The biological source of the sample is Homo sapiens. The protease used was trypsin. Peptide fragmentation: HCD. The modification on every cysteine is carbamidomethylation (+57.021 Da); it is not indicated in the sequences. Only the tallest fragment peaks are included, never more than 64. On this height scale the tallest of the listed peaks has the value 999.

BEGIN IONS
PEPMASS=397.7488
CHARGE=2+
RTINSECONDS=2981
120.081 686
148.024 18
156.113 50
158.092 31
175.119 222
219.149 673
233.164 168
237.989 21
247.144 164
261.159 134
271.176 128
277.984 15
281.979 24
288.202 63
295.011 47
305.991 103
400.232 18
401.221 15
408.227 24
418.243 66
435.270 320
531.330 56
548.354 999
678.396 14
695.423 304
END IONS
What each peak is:
mz,ion
175.119,y1+
288.202,y2+
435.270,y3+
548.354,y4+
695.423,y5+
247.144,b2+
158.092,y1-NH3+
271.176,y2-NH3+
418.243,y3-NH3+
531.330,y4-NH3+
678.396,y5-NH3+
219.149,a2+
233.164,int(FL-CO)
261.159,int(FL)
408.227,int(FLF)
120.081,imm. F
Possible identities:
  VFLFIR | 0.95
Modified residues: none
Calculated mass: 793.4850 Da
Precursor mass error: -2.5 ppm
Explained intensity: 93%
Backbone bonds with an ion: 5 of 5
Measured neutral mass: 793.483 Da